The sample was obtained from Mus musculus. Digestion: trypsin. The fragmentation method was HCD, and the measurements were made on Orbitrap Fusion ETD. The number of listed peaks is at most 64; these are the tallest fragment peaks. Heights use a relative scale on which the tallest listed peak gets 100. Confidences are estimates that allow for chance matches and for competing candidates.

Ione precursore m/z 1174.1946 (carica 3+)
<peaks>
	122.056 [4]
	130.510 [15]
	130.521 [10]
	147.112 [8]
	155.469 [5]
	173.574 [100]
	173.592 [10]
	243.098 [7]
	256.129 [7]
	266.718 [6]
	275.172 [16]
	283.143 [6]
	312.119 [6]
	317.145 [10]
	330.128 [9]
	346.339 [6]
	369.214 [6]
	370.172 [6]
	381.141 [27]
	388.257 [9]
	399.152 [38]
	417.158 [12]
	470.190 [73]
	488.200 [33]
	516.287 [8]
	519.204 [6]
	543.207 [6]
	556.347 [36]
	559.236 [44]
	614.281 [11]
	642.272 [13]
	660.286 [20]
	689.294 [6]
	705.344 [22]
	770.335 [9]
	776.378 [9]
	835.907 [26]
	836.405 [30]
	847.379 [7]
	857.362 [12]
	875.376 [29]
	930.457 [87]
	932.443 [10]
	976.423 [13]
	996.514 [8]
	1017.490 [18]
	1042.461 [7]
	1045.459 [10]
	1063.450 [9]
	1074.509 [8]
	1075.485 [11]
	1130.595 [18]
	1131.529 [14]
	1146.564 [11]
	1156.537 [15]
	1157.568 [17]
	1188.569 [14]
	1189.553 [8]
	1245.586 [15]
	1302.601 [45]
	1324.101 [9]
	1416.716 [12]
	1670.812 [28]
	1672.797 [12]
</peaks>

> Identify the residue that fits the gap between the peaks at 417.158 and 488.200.
A residue mass of 71.037, that of alanine (A), matches the observed gap of 71.042.

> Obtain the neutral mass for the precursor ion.
A neutral mass of 3519.562 Da follows from (m/z − 1.00728) × 3.

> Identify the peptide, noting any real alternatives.
[Acetyl]-AESSAATQSPSVSSSSSGAEPSALGGGGGSPGAC[Methylthio]PALGAK 99%

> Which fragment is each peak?
y1 (147.112) | b2 (243.098) | internal-PSA (256.129) | y3 (275.172) | b3-H2O (312.119) | internal-TQS (317.145) | b3 (330.128) | internal-PSAL (369.214) | y4 (388.257) | b4-H2O (399.152) | b4 (417.158) | b5-H2O (470.190) | b5 (488.200) | internal-PGAC[Methylthio]PA (543.207) | y6 (556.347) | b6 (559.236) | y15-H2O²⁺ (614.281) | b7-H2O (642.272) | b7 (660.286) | y7 (705.344) | b8-H2O (770.335) | y8 (776.378) | y20²⁺ (835.907) | y20²⁺ isotope (836.405) | a9 (847.379) | b9-H2O (857.362) | b9 (875.376) | y10 (930.457) | y11 (1017.490) | y12 (1074.509) | y13 (1131.529) | y15 (1245.586) | y16 (1302.601) | y20 (1670.812)

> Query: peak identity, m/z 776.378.
Peak at m/z 776.378, assigned y8: the last 8 residues (ACPALGAK), charge 1+.

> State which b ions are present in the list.
b2, b3, b4, b5, b6, b7 and b9.

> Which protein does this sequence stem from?
Reticulon-3 (Rtn3, Q9ES97), residues 2 to 41.

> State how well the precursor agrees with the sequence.
Theoretical m/z = 1174.1983, thus error = -3.1 ppm.